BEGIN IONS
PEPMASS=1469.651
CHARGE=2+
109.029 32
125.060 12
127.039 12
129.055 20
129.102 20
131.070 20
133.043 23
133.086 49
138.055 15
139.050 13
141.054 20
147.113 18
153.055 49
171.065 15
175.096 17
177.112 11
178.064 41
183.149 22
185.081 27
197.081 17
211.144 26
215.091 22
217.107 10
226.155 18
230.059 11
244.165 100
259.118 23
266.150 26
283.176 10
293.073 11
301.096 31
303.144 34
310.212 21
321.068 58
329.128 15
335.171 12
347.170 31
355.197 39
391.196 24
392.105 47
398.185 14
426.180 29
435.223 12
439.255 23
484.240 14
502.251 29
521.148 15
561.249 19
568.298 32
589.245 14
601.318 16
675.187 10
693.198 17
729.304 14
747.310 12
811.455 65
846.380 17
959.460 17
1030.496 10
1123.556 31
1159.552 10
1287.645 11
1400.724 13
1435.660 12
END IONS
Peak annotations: {"y1 +K": 147.11, "y2 +P": 244.17, "y4 +EE": 502.25, "y5 +V": 601.32, "y7 +PL": 811.46, "y11": 1287.65, "y12 +L": 1400.72, "y20²⁺": 1123.56, "b2 +C[Carbamidomethyl]C[Carbamidomethyl]": 321.07, "b3 +A": 392.11, "b4 +E": 521.15, "b6 +GD": 693.20, "y1-H2O": 129.10, "y2-H2O": 226.16, "y3-H2O": 355.20, "y4-H2O": 484.24, "b6-H2O": 675.19, "a1": 133.04, "a2": 293.07, "int(PPA)": 266.15, "int(PLV)": 310.21, "int(PAC[Carbamidomethyl])": 329.13, "int(PPAC[Carbamidomethyl])": 426.18, "int(Q[Deamidated]PLV)": 439.26, "int(PLVEE)": 568.30, "int(PPAC[Carbamidomethyl]Y)": 589.25}
Putative peptide: C[Carbamidomethyl]C[Carbamidomethyl]AEGDPPAC[Carbamidomethyl]YGTVLAEFQ[Deamidated]PLVEEPK
Assignment confidence: 85%
Chemical formula: C127H192N30O44S3; Cleavages seen: 11 of 25; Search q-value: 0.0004; Protein match: Albumin (Alb, P02770); Organism: Rattus norvegicus; Measured neutral mass: 2937.287 Da; Residues the ladder does not order: G5-D6, P7-V14, A16-Q19, P20-L21

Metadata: The sample is from Rattus norvegicus. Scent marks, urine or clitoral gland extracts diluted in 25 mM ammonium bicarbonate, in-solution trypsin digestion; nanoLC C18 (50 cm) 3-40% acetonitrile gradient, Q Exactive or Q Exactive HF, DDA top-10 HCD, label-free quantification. Conditions of this sample: method: nanoLC-MS/MS, data-dependent acquisition, label-free. Digestion of the proteins employed trypsin.